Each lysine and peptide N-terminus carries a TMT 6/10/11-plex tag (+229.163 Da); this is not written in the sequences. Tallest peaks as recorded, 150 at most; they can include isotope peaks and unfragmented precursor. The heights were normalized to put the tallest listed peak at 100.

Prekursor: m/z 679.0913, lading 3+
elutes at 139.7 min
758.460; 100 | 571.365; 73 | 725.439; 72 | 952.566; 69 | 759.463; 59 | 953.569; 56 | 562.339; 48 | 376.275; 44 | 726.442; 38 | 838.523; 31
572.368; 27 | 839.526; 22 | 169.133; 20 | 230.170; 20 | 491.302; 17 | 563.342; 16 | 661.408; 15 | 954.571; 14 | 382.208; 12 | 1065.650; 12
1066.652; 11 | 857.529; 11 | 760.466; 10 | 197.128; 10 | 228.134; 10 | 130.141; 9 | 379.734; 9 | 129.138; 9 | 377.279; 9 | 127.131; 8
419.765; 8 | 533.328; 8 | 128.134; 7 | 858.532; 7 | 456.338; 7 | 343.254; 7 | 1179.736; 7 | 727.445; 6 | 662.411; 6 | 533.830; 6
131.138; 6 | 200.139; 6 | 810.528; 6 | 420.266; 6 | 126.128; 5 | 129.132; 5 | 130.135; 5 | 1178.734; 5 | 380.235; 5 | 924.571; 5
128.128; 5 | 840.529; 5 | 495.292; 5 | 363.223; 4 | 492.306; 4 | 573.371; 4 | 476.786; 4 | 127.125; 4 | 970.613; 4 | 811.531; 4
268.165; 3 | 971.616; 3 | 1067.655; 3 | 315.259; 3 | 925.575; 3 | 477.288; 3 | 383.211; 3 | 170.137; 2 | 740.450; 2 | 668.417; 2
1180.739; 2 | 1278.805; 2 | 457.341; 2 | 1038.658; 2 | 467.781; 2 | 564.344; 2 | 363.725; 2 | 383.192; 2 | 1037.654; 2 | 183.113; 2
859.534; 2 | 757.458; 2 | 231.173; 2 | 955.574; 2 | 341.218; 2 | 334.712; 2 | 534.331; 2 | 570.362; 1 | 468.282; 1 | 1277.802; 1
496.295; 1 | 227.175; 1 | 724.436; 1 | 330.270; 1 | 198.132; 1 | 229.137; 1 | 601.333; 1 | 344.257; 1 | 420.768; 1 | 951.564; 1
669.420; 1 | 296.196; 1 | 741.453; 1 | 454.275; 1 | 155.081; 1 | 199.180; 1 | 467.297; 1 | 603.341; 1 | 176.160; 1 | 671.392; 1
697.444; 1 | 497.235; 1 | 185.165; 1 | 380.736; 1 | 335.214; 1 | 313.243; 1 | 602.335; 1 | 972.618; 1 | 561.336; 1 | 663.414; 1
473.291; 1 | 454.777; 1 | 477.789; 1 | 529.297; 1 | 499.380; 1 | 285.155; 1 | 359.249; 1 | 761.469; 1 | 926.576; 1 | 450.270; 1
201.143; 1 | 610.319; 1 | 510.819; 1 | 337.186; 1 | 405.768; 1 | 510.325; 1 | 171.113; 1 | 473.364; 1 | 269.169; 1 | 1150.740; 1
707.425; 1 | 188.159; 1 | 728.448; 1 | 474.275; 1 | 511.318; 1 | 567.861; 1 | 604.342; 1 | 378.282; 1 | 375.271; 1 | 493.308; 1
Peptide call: ILDPGLNILVPVADK
Assignment confidence: almost certain
Other candidates: nothing close
Formula: C89[13C]8H165N19[15N]2O25
Monoisotopic mass: 2034.2495 Da
Precursor mass error: +1.3 ppm
Matched intensity: 93%
Cleavages seen: 14 of 14
Organism: Drosophila melanogaster
Precursor neutral mass: 2034.252 Da
Fragment matches: tag reporter 126.13 | tag reporter 127.13 | tag reporter 127.13 | tag reporter 128.13 | tag reporter 128.13 | tag reporter 129.13 | tag reporter 129.14 | tag reporter 130.14 | tag reporter 130.14 | tag reporter 131.14 | int PG 155.08 | int VP-CO 169.13 | int VP-CO isotope 170.14 | int GL 171.11 | int VP 197.13 | int VP isotope 198.13 | int IL-CO 199.18 | int LN-CO 200.14 | int LN-CO isotope 201.14 | int IL 227.18 | int LN 228.13 | int LN isotope 229.14 | intact tag 230.17 | intact tag isotope 231.17 | int PGL 268.17 | int PGL isotope 269.17 | int GLN 285.16 | int VPV 296.20 | a(1) 315.26 | int LNI 341.22 | b(1) 343.25 | b(1) isotope 344.26 | y(1)-NH3 359.25 | y(1) 376.28 | y(1) isotope 377.28 | y(1) 2nd isotope 378.28 | y(5)++ 379.73 | y(5)++ isotope 380.24 | y(5)++ 2nd isotope 380.74 | int PGLN 382.21 | int LDPG 383.19 | int PGLN isotope 383.21 | b(2) 456.34 | b(2) isotope 457.34 | y(2)-H2O 473.29 | y(2)-NH3 474.28 | y(2) 491.30 | y(2) isotope 492.31 | y(2) 2nd isotope 493.31 | int PGLNI 495.29 | int PGLNI isotope 496.30 | y(3) 562.34 | y(3) isotope 563.34 | y(3) 2nd isotope 564.34 | b(3) 571.37 | b(3) isotope 572.37 | b(3) 2nd isotope 573.37 | y(4) 661.41 | y(4) isotope 662.41 | y(4) 2nd isotope 663.41 | b(4) 668.42 | b(4) isotope 669.42 | a(5) 697.44 | b(5)-H2O 707.43 | y(12)-NH3++ 724.44 | b(5) 725.44 | b(5) isotope 726.44 | b(5) 2nd isotope 727.45 | b(5) 3rd isotope 728.45 | y(5)-H2O 740.45 | y(5)-H2O isotope 741.45 | y(5) 758.46 | y(5) isotope 759.46 | y(5) 2nd isotope 760.47 | y(5) 3rd isotope 761.47 | a(6) 810.53 | a(6) isotope 811.53 | b(6) 838.52 | b(6) isotope 839.53 | b(6) 2nd isotope 840.53 | y(6) 857.53 | y(6) isotope 858.53 | y(6) 2nd isotope 859.53 | a(7) 924.57 | a(7) isotope 925.58 | a(7) 2nd isotope 926.58 | b(7) 952.57 | b(7) isotope 953.57 | b(7) 2nd isotope 954.57 | b(7) 3rd isotope 955.57 | y(7) 970.61 | y(7) isotope 971.62 | y(7) 2nd isotope 972.62 | a(8) 1037.65 | a(8) isotope 1038.66 | b(8) 1065.65 | b(8) isotope 1066.65 | b(8) 2nd isotope 1067.66 | a(9) 1150.74 | b(9) 1178.73 | y(9)-H2O 1179.74 | y(9)-H2O isotope 1180.74 | b(10) 1277.80 | b(10) isotope 1278.81

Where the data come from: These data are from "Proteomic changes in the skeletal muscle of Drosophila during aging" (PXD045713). Sample species: Drosophila melanogaster. Recorded for this sample: run type: fraction series; strain: w1118; material: thorax (skeletal muscle), male; mixed conditions: age 1 week and 8 weeks; fraction: 8. Proteins were cut into peptides with trypsin. Spectra from Orbitrap Fusion, fragmentation method HCD.